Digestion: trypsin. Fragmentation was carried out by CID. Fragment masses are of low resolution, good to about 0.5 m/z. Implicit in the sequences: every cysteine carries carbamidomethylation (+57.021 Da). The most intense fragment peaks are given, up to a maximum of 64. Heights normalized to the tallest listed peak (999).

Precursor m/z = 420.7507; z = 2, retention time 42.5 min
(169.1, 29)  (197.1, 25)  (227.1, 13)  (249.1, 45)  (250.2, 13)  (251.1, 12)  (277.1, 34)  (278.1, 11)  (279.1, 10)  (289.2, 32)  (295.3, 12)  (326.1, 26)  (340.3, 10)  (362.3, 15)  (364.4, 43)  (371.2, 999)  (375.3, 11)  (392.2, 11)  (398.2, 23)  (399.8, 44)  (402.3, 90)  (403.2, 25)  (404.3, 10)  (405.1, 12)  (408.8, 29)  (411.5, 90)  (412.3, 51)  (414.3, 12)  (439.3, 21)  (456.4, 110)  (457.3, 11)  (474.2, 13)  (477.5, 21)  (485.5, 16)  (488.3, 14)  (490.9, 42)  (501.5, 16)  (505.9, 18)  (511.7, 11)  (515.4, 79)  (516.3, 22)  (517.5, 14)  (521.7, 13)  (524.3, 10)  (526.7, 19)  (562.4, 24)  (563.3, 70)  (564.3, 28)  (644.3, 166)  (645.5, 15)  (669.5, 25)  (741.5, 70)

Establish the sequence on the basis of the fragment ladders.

The precursor at m/z 420.7507, charge 2+, has a neutral mass of 839.487 Da.

y-ion series, C-terminus onward, starting at 19.018 (water plus a proton):
y2 289.2: +270.2 = perhaps N + R (order unknown)
y3 402.3: +113.1 = L/I
y4 515.4: +113.1 = L/I
y5 644.3: +128.9 = E
y6 741.5: +97.2 = P
From the last y ion to the whole peptide (MH+): 99.0 = V

The b ladder begins at 1.007 (a proton) and is read from the N-terminus:
b2 197.1: +196.1 = perhaps P + V (order unknown)
b3 326.1: +129.0 = E
b4 439.3: +113.2 = L/I
Remainder from the last b ion to MH+ minus water: 383.2 = a gap of unknown composition

Sequence with mass gaps: VPELL<gap 270.2>. I and L are not distinguished.

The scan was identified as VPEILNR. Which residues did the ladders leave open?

Gap 270.2 -> NR (270.144)
Its calculated mass is 839.487 Da, and the precursor gives 839.487.

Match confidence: 0.99
Marked peaks: 371.2 y6 2+ | 644.3 y5 | 402.3 y3 | 411.5 parent-H2O 2+ | 515.4 y4 | 741.5 y6 | 289.2 y2 | 169.1 a2 | 326.1 b3 | 403.2 y3 isotope | 197.1 b2 | 516.3 y4 isotope | 439.3 b4 | 645.5 y5 isotope